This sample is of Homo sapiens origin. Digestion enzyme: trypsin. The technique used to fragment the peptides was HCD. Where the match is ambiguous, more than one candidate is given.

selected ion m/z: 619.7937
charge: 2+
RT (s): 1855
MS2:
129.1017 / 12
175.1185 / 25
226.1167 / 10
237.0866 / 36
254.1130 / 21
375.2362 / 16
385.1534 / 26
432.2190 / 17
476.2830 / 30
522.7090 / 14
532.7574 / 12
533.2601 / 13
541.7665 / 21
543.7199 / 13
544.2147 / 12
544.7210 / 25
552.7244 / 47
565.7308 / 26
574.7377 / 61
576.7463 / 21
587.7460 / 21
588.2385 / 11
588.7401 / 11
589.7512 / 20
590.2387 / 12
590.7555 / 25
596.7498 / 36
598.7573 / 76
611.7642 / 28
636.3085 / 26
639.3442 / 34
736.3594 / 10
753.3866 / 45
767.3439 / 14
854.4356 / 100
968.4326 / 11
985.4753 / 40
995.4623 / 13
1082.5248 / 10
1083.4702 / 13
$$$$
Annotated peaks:
| m/z | ion |
|---|---|
| 175.1185 | y1 |
| 375.2362 | y3 |
| 476.2830 | y4 |
| 639.3442 | y5 |
| 753.3866 | y6 |
| 854.4356 | y7 |
| 985.4753 | y8 |
| 1082.5248 | y9 |
| 541.7665 | y9(2+) |
| 254.1130 | b2 |
| 385.1534 | b3 |
| 736.3594 | y6-NH3 |
| 532.7574 | y9-H2O(2+) |
| 237.0866 | b2-NH3 |
| 226.1167 | a2 |
| 533.2601 | y9-H2O(2+) isotope |
Best hit: [+42.0106]-NPMTNYTTVR
Reliability: 99%
PTMs: acetylation on the N-terminus | Explained intensity: 44% | Backbone bonds with an ion: 8 of 9 | Precursor neutral mass: 1237.573 Da | Order not fixed by the main ion series: T8-V9